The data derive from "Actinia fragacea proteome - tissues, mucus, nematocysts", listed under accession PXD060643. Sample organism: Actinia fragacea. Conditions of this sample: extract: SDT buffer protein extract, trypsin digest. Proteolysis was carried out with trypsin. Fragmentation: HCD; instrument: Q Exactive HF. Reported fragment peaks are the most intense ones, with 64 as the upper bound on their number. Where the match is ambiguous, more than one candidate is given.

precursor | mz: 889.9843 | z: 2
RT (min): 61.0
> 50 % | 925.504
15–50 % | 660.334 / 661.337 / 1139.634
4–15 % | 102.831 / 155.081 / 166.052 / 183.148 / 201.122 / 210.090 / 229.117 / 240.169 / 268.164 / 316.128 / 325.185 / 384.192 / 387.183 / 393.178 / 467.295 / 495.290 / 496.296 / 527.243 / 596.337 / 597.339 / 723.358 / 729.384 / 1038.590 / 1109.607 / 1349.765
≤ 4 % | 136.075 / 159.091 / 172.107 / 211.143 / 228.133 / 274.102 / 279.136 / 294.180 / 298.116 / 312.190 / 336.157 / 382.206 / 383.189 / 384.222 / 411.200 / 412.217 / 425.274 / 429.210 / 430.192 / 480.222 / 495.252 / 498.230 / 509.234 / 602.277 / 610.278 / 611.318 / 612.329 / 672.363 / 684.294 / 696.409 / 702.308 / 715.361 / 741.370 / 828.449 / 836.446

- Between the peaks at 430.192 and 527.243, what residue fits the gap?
  The two peaks differ by 97.051; this matches proline (P), residue mass 97.053.

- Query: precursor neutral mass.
  1777.954 Da = 2 × (m/z − 1.00728).

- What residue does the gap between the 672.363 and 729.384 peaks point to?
  The step is 57.021; glycine (G) has residue mass 57.021 and matches it.

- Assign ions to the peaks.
  y6 672.36
y7 +G 729.38
y8 +V 828.45
y9 +P 925.50
y10 +I 1038.59
y11 +T 1139.63
y13 +PI 1349.77
b2 +ID 229.12
b5 +SGG 430.19
b6 +P 527.24
b8 +IT 741.37
b6-18 509.23
b8-18 723.36
b9-18 836.45
a2 201.12
internal GP 155.08
internal PI-28 183.15
internal PI 211.14
internal GPI 268.16
internal PIT-18 294.18
internal PIT 312.19
internal GGPI 325.19
internal VGPE 383.19
internal PITI 425.27

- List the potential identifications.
  IDSGGPITIPVGPETLGR 0.99